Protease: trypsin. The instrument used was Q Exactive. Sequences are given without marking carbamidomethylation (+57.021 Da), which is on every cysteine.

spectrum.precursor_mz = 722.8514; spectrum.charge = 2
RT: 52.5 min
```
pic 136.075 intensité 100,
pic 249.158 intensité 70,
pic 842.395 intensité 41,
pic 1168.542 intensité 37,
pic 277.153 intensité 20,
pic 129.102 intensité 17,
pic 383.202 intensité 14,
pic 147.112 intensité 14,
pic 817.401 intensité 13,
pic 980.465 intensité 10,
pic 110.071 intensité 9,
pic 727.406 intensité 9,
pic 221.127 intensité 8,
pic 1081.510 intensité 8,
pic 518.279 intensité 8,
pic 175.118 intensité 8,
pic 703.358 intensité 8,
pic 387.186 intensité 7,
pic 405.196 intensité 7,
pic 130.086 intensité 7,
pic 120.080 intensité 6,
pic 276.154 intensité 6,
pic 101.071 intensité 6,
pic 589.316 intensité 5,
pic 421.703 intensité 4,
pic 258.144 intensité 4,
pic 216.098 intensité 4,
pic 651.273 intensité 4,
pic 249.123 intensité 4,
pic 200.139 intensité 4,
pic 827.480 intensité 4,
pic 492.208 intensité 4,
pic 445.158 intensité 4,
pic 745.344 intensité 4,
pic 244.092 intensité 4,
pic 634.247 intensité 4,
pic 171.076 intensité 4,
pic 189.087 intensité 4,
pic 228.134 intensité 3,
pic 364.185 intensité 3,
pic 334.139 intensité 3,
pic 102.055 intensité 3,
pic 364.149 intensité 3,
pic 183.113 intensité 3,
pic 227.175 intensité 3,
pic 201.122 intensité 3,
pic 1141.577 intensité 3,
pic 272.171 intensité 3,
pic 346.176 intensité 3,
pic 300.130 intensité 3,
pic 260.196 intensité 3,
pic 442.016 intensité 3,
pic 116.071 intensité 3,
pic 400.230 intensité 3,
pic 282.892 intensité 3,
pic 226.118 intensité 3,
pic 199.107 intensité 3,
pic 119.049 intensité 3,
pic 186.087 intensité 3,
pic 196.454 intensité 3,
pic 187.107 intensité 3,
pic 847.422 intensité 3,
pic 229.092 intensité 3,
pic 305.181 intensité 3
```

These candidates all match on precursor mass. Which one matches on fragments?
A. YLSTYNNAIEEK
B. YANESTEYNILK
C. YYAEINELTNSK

A

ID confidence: 99%
Fragment ions: 102.055 imm E; 129.102 y1-H2O+; 130.086 y1-NH3+; 136.075 imm Y; 147.112 y1+; 171.076 internal ST-H2O; 183.113 internal LS-H2O; 186.087 internal NA; 189.087 internal ST; 201.122 internal LS; 229.092 internal NN; 249.158 a2+; 258.144 y2-H2O+; 276.154 y2+; 277.153 b2+; 300.130 internal NNA; 346.176 b3-H2O+; 364.185 b3+; 387.186 y3-H2O+; 405.196 y3+; 518.279 y4+; 589.316 y5+; 703.358 y6+; 817.401 y7+; 980.465 y8+; 1081.510 y9+; 1168.542 y10+